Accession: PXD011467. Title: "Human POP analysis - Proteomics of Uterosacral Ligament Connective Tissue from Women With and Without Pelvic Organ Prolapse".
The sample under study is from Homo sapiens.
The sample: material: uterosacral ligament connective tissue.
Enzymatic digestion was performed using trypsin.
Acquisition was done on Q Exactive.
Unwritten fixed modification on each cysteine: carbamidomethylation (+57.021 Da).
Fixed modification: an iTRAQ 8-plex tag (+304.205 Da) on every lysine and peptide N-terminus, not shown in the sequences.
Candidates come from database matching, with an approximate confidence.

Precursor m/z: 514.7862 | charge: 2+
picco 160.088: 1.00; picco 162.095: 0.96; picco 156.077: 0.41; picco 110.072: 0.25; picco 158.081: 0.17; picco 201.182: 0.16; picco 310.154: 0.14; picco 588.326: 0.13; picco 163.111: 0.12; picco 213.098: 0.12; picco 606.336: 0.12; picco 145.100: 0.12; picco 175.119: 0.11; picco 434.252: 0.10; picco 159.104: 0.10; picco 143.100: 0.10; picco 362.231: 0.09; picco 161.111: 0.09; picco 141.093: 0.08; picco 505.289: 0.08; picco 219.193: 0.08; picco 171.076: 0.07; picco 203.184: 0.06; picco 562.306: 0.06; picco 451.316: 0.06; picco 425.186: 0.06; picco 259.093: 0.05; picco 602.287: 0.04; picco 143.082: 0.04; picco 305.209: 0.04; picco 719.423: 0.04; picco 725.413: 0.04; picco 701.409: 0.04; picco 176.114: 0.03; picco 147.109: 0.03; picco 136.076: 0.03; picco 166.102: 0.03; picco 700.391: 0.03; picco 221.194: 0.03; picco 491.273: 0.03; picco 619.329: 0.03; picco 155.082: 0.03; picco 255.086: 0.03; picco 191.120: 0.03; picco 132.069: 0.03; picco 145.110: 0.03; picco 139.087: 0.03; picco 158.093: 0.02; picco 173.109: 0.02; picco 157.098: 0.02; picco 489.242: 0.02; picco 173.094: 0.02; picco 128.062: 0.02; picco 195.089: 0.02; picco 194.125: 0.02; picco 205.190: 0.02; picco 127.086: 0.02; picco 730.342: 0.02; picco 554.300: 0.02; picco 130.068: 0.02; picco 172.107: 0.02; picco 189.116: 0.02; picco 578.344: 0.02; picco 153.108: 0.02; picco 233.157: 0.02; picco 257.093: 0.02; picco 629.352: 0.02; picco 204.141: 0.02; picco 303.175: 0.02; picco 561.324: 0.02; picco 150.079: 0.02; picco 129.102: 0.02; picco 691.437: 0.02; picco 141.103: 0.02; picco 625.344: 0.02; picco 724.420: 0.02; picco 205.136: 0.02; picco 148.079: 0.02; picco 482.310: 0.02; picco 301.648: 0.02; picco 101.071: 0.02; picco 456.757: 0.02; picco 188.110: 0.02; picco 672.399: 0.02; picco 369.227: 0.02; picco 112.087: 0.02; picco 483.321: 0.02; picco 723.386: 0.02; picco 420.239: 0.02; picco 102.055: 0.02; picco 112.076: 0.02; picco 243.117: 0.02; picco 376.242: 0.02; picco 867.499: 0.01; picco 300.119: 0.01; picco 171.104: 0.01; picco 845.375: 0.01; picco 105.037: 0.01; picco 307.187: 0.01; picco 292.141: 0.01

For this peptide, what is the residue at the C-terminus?
H = histidine.

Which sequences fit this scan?
EATIPGH
Estimated probability: 0.98

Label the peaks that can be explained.
102.055: imm E; 110.072: imm H; 156.077: y1; 195.089: y2-H2O; 213.098: y2; 292.141: y3-H2O; 305.209: whole tag; 310.154: y3; 434.252: b1; 505.289: b2; 578.344: a3; 588.326: b3-H2O; 606.336: b3; 701.409: b4-H2O; 719.423: b4

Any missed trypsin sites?
Zero.

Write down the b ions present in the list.
b1, b2, b3 and b4.

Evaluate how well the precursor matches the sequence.
A theoretical m/z of 514.7875 puts the error at -2.6 ppm.